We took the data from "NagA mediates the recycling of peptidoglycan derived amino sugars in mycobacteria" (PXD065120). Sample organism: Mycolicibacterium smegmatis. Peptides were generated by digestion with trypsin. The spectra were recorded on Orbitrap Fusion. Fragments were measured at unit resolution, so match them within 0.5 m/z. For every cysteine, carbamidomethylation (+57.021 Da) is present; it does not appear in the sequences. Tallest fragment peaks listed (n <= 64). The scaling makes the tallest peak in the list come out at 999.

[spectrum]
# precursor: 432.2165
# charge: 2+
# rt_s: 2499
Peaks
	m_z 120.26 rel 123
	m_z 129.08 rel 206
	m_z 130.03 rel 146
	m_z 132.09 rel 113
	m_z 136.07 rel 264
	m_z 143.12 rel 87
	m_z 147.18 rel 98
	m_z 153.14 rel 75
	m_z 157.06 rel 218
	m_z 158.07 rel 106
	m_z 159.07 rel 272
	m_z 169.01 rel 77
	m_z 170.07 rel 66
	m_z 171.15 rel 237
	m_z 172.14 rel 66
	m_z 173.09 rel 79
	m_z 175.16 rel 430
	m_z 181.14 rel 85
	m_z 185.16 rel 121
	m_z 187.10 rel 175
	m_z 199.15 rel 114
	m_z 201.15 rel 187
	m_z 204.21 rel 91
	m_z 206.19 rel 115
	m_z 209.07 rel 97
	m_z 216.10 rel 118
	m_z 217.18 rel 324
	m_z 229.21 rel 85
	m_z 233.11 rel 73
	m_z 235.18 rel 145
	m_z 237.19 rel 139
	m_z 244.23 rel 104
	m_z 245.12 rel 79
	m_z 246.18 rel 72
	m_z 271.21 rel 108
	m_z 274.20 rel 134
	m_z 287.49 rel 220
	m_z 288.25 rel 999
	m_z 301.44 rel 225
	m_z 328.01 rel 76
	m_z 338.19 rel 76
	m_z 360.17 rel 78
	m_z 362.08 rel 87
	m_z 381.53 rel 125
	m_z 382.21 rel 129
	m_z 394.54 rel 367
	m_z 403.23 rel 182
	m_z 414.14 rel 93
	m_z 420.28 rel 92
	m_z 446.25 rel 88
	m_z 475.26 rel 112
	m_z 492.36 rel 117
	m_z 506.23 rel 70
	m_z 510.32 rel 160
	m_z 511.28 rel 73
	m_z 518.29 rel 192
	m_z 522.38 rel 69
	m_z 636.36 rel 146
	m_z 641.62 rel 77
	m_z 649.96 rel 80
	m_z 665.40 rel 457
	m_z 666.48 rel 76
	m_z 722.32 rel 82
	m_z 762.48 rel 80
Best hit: TPFDDIR
Certainty: 99%
Lower-ranked matches: n/a
Mods: none
Molecular formula: C38H58N10O13
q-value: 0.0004
Species: Mycolicibacterium smegmatis
Stretches of unproven order: none
Identified fragments: 175.16 [y1]; 288.25 [y2]; 403.23 [y3]; 518.29 [y4]; 665.40 [y5]; 762.48 [y6]; 199.15 [b2]; 271.21 [y2-NH3]; 181.14 [b2-H2O]; 171.15 [a2]; 120.26 [imm F]; 666.48 [y5 13C]